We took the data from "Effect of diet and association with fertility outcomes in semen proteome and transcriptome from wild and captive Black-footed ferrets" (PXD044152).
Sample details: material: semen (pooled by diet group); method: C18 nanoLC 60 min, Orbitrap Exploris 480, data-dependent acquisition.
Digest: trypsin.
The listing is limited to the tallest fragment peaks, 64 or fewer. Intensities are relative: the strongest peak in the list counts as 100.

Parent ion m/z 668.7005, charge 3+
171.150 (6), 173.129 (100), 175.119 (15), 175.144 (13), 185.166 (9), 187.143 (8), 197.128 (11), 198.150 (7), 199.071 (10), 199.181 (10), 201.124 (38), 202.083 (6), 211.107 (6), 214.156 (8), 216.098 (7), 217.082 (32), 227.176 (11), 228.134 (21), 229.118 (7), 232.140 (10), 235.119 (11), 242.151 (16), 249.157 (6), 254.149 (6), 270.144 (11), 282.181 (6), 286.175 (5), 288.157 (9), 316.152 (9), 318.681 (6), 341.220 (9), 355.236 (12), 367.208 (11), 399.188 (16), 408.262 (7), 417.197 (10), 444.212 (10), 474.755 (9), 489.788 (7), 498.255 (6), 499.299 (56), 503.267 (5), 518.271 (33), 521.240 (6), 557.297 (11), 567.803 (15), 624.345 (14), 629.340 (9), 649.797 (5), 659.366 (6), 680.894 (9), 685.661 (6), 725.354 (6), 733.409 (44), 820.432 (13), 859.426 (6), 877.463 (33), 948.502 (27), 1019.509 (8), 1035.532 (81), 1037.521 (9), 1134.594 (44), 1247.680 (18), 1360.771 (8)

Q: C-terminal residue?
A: Residue: arginine (R).

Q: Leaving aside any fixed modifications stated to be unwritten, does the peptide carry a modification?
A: The answer is no.

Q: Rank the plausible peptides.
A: SISEVQLLVSAGSPHPAVGR (prob. 0.99)

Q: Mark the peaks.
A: a2 = 173.129, y1 = 175.119, internal SE-H2O = 199.071, internal LL-CO = 199.181, b2 = 201.124, internal EV-H2O = 211.107, internal QL-CO = 214.156, internal SAG = 216.098, internal SE = 217.082, internal LL = 227.176, internal VQ = 228.134, internal EV = 229.118, y2 = 232.140, internal PH = 235.119, internal QL = 242.151, b3-H2O = 270.144, b3 = 288.157, internal SEV = 316.152, y6^2+ = 318.681, internal VQL = 341.220, internal QLL = 355.236, y7^2+ = 367.208, b4-H2O = 399.188, b4 = 417.197, y10^2+ = 474.755, b5-H2O = 498.255, y5 = 499.299, y11^2+ = 518.271, y12^2+ = 567.803, y13^2+ = 624.345, y14^2+ = 680.894, y7 = 733.409, y8 = 820.432, y9 = 877.463, y10 = 948.502, y11 = 1035.532, y12 = 1134.594, y13 = 1247.680, y14 = 1360.771

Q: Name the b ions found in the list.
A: b2, b3 and b4.

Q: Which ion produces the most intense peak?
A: The peak at m/z 173.129 is a2: the first 2 residues (SI), charge 1+, minus CO.

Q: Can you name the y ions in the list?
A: y1, y2, y5, y6, y7, y8, y9, y10, y11, y12, y13 and y14.

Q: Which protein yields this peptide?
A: Complement C4A (Rodgers blood group) (M3YGK4, Mustela putorius), residues 438 to 457 (shared; other genes: 1).